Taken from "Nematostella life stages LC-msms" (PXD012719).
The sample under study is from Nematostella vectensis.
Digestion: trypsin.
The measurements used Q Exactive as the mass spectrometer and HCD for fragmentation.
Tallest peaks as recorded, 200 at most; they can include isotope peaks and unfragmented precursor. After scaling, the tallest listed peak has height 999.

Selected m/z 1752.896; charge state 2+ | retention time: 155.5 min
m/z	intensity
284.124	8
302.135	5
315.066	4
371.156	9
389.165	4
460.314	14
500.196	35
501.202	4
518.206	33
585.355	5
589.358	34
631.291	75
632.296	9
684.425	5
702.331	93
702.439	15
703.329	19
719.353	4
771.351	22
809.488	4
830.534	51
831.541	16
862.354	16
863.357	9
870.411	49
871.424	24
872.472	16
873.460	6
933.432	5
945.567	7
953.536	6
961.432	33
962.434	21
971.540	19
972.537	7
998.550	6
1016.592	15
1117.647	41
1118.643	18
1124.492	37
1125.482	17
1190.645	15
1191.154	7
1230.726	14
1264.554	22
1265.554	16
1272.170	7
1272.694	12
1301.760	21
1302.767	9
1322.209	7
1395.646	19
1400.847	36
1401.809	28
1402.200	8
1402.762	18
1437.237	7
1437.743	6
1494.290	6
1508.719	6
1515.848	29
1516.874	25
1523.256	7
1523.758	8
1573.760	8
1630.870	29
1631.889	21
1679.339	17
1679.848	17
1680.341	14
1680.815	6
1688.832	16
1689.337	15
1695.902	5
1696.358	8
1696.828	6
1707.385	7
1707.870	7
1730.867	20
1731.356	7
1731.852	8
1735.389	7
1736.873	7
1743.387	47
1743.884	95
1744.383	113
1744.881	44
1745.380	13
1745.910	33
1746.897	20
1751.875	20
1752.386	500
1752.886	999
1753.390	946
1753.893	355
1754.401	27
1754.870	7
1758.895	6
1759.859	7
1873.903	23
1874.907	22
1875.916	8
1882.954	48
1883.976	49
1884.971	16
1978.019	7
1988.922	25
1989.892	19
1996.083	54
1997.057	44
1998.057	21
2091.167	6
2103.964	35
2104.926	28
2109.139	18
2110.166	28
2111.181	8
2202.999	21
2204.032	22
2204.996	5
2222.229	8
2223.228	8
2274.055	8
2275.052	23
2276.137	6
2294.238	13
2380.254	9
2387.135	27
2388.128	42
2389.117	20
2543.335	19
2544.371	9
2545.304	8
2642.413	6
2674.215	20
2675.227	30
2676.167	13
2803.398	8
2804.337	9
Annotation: no assignments
Peptide candidates: unknown
Measured neutral mass: 3503.777 Da